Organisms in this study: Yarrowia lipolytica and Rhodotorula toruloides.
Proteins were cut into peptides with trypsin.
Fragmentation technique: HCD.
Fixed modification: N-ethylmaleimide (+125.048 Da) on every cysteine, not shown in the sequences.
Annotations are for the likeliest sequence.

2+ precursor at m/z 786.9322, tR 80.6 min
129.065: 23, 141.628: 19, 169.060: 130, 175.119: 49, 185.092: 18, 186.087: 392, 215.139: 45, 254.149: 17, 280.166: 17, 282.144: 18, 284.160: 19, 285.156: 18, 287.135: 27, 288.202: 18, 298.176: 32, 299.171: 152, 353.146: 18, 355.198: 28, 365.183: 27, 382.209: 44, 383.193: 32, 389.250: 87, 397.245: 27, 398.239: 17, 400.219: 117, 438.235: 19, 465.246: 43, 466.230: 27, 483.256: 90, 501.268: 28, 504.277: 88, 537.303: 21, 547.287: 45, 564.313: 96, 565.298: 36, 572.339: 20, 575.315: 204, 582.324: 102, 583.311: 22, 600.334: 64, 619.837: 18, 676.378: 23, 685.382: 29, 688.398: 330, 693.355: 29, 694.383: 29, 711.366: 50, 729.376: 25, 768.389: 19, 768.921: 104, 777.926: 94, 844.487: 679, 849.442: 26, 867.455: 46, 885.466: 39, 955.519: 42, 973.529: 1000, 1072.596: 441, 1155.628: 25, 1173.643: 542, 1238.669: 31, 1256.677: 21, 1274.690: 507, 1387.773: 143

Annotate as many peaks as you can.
[(169.060, "b2-NH3"), (175.119, "y1"), (186.087, "b2"), (215.139, "internal-LT"), (282.144, "b3-NH3"), (288.202, "y2"), (299.171, "b3"), (382.209, "b4-H2O"), (383.193, "b4-NH3"), (389.250, "y3"), (400.219, "b4"), (483.256, "b5-H2O"), (501.268, "b5"), (504.277, "y4"), (572.339, "a6"), (575.315, "y5"), (582.324, "b6-H2O"), (583.311, "b6-NH3"), (600.334, "b6"), (685.382, "y13-H2O++"), (688.398, "y6"), (711.366, "b7-H2O"), (729.376, "b7"), (768.389, "b8-H2O"), (777.926, "precursor-H2O++"), (844.487, "y8"), (867.455, "b9-H2O"), (885.466, "b9"), (955.519, "y9-H2O"), (973.529, "y9"), (1072.596, "y10"), (1155.628, "y11-H2O"), (1173.643, "y11"), (1256.677, "y12-H2O"), (1274.690, "y12"), (1387.773, "y13")]

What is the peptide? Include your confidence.
GQLTTVEGVIADTIR (firm, 99%)